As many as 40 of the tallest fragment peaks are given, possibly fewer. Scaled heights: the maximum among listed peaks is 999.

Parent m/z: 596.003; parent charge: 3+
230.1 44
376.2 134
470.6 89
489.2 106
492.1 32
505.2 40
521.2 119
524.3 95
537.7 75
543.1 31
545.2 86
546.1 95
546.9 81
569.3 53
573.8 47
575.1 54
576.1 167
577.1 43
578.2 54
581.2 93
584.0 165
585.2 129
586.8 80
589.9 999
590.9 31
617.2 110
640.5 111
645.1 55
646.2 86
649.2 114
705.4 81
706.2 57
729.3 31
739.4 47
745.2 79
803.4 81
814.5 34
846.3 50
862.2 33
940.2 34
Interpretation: [TMT6plex]-ALEMEHTQQLK[TMT6plex]
Est. probability: 0.99
Close rivals: -
Mods: a TMT 6/10/11-plex tag on the N-terminus and a TMT 6/10/11-plex tag on K11; Formula: C72[13C]8H134N18[15N]2O23S; Neutral mass: 1784.987 Da
Fragment matches:
precursor-H2O³⁺: 589.9
b8-H2O²⁺: 576.1
y1: 376.2
b7²⁺: 521.2
b9²⁺: 649.2
y3: 617.2
y2: 489.2
b6²⁺: 470.6
a4: 646.2
b5: 803.4
y4: 745.2
y5: 846.3
b6: 940.2
y6²⁺: 492.1
b3: 543.1

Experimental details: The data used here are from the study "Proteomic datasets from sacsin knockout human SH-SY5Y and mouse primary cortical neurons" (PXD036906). Material from Mus musculus was analysed. The protease used was trypsin. Fragmentation was carried out by CID. The fragment scans are low resolution (about ±0.5 m/z).